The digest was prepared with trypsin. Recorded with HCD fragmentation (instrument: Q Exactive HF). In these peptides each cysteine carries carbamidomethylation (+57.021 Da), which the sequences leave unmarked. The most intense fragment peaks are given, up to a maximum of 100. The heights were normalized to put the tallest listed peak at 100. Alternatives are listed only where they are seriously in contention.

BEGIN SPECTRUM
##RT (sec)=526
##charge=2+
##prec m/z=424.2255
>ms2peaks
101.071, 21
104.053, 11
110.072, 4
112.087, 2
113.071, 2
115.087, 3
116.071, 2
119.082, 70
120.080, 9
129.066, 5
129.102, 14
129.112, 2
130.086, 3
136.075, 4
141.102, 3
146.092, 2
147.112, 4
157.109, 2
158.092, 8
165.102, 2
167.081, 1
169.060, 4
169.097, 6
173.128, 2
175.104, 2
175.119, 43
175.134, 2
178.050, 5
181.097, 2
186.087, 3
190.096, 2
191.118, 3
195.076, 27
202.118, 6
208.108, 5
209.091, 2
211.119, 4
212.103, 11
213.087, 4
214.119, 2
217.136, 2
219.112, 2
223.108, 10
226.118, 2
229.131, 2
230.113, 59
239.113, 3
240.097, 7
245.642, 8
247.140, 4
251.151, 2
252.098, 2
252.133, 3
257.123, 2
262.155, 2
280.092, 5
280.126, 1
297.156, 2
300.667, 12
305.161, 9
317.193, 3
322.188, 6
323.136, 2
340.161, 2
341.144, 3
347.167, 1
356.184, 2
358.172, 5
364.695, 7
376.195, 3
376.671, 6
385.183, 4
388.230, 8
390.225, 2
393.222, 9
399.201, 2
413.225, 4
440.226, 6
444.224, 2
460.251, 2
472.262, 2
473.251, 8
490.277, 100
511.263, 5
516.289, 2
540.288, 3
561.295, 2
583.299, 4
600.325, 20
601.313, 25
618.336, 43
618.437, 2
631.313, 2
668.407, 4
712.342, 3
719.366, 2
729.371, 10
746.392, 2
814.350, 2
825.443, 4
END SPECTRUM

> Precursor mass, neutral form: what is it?
846.436 Da, i.e. (m/z − 1.00728) × 2.

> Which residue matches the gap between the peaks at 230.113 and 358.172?
gap=128.059; residue=glutamine (Q); residue mass=128.059

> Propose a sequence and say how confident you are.
TQQPAFR
Match probability: 99%

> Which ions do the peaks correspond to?
mz,ion
101.07,Q immonium
112.09,R-NH3 immonium
120.08,F immonium
129.11,R immonium
141.10,int PA-CO
157.11,y1-H2O+
158.09,y1-NH3+
169.10,int PA
175.12,y1+
191.12,int AF-CO
202.12,a2+
212.10,b2-H2O+
213.09,b2-NH3+
219.11,int AF
226.12,int QP
229.13,int QQ-CO
230.11,b2+
245.64,y4++
257.12,int QQ
297.16,int QPA
305.16,y2-NH3+
322.19,y2+
340.16,b3-H2O+
341.14,b3-NH3+
358.17,b3+
376.20,y3-NH3+
393.22,y3+
444.22,int QPAF
473.25,y4-NH3+
490.28,y4+
601.31,y5-NH3+
618.34,y5+
729.37,y6-NH3+
746.39,y6+
Likely interfering peptide: ARPDAMDGAAAAR (3+, m/z 424.88): y3+ 317.19, y4+ 388.23, b4+ 440.23, b5+ 511.26, y6+ 516.29, y7+ 631.31, b8+ 814.35